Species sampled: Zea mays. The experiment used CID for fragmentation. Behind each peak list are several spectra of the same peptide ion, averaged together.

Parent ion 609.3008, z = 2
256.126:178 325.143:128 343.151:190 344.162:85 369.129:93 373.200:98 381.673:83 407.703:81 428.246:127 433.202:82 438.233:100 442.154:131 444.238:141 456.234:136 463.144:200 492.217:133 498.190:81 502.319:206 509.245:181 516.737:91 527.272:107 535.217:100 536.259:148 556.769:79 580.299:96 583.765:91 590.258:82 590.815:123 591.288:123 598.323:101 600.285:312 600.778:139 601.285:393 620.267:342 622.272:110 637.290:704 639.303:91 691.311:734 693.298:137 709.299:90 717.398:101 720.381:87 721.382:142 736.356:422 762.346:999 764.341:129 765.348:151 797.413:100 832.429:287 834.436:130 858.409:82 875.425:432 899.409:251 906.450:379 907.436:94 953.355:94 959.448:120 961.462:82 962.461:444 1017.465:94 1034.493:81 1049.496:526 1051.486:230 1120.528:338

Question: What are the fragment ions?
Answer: 256.126 b3, 325.143 b4-H2O, 343.151 b4, 381.673 y8 2+, 428.246 a5, 438.233 y9 2+, 456.234 b5, 492.217 y4, 509.245 b6-H2O, 516.737 y11-NH3 2+, 527.272 b6, 580.299 b7-H2O, 598.323 b7, 600.285 prec-H2O 2+, 600.778 prec-NH3 2+, 620.267 y6, 691.311 y7, 762.346 y8, 797.413 b10, 858.409 y9-NH3, 875.425 y9, 962.461 y10, 1049.496 y11, 1120.528 y12

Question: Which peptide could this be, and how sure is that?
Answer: PASSLAAGAAMDR
Confidence: very strong

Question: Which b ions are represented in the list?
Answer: b3, b4, b5, b6, b7 and b10.